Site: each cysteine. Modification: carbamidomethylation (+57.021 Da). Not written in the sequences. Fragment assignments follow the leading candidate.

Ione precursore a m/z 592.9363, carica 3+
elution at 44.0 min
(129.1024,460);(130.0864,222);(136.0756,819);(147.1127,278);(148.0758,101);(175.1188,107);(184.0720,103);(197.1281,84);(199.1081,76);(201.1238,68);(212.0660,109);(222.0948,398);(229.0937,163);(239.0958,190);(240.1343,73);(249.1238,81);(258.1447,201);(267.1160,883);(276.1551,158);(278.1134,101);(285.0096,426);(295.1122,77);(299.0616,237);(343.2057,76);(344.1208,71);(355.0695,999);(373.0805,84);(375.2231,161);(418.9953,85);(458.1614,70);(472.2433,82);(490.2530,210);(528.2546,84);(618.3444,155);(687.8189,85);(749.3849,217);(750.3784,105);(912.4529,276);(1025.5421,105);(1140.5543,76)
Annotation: {"y1": 147.1127, "y2": 276.1551, "y3": 375.2231, "y4": 490.2530, "y5": 618.3444, "y6": 749.3849, "y7": 912.4529, "y8": 1025.5421, "y9": 1140.5543, "b2": 295.1122, "y1-H2O": 129.1024, "y1-NH3": 130.0864, "y2-H2O": 258.1447, "y4-H2O": 472.2433, "a2": 267.1160, "NN internal": 229.0937, "YN internal": 278.1134, "NND internal": 344.1208, "NNND internal": 458.1614, "imm. Y": 136.0756}
Proposed sequence: MYNNNDLYMKDVEK (very strong, 99%)
Molecular formula: C76H117N19O26S2
Monoisotopic mass: 1775.7859 Da
Precursor mass error: +0.7 ppm
Intensity explained: 57%
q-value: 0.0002
Protein's organism: Dreissena polymorpha
Precursor neutral mass: 1775.787 Da
Residues whose order the peaks leave open: M1-Y2

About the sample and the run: Sample: Dreissena polymorpha. Peptides were produced with trypsin as the protease. The instrument in this experiment was Q Exactive HF.